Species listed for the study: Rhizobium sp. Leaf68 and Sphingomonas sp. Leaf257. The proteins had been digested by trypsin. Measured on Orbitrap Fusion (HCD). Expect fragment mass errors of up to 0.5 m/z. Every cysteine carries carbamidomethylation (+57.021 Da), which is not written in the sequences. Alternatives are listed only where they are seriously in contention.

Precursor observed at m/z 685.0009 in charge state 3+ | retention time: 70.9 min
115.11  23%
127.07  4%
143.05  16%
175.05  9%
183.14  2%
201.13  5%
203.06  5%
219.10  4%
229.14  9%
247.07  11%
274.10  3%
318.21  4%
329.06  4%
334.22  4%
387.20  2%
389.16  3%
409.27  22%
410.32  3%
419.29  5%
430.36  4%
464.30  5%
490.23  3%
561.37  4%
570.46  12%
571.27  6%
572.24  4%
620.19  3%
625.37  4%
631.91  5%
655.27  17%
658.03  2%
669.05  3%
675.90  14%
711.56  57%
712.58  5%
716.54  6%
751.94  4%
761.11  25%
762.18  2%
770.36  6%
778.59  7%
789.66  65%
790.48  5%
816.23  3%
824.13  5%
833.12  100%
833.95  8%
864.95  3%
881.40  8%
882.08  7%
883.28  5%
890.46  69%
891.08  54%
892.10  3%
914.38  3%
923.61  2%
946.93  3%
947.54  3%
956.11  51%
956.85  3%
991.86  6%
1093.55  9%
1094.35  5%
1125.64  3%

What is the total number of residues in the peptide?
Number of residues: 19.

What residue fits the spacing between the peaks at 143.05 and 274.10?
The residue matching the gap of 131.05 is methionine (M), residue mass 131.04.

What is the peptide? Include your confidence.
AAMDSGVATRPILDMDAYR (confident, 99%)

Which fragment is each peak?
833.12  y15^2+
890.46  y16^2+
789.66  y14^2+
711.56  y12^2+
956.11  y17^2+
761.11  y13^2+
115.11  a2
409.27  y3
655.27  y5
143.05  b2
675.90  y11^2+
1093.55  y9
175.05  y1
881.40  y16-H2O^2+
770.36  y6
625.37  y10^2+
389.16  b4
410.32  y3 iso1
274.10  b3

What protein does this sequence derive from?
NADP-dependent malic enzyme (N4G62_11870, A0ABU5LS02, Sphingomonas sanguinis), residues 401 to 419 (shared; other genes: 3).

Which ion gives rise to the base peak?
The peak at m/z 833.12 comes from y15^2+, that is, the last 15 residues (SGVATRPILDMDAYR), charge 2+.